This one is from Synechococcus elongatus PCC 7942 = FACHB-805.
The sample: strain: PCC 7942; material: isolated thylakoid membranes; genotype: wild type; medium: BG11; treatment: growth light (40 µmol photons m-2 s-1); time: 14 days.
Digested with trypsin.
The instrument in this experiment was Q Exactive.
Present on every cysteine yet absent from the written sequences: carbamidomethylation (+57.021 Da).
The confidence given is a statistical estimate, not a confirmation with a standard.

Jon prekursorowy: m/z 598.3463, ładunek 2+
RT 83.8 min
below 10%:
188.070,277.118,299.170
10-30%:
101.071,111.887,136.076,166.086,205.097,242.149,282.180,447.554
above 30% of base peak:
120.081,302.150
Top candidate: QGLLQLVAAPW - 0.75
Observed mass: 1194.678 Da
Peak assignments: 302.150 y2, 205.097 y1, 242.149 internal-LQ, 101.071 a1, 299.170 b3